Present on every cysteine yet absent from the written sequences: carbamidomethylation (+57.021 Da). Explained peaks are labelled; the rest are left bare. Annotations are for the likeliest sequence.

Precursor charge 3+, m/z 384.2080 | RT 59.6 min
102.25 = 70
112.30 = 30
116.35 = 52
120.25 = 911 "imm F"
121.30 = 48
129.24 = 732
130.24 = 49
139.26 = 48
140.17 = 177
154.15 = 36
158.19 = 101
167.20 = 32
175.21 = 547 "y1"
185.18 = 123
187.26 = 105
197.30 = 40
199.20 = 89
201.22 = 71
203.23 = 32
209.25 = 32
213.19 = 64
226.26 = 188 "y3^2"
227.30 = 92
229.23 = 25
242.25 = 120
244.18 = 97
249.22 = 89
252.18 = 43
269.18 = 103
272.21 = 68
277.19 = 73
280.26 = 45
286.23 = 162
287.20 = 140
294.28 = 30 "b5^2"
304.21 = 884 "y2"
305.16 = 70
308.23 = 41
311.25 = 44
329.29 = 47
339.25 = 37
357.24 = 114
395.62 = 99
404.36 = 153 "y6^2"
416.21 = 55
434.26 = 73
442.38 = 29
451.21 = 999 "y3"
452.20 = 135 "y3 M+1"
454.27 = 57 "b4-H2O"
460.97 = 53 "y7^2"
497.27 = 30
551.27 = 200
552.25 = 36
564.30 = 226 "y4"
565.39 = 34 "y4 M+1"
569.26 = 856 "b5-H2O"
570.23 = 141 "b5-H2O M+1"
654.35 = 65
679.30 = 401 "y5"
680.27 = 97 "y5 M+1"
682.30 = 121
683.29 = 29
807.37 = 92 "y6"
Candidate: ETLKDLFER
Posterior probability: 0.99
Also possible: -
Mass error: -0.7 ppm; Bond coverage: 7 of 8; Protein's organism: Salmonella phage; Neutral mass: 1149.602 Da

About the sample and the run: Species: Salmonella phage SPN3US. Proteins were cut into peptides with trypsin. The spectra were recorded on Orbitrap Fusion Lumos. Fragment tolerance: 0.5 m/z.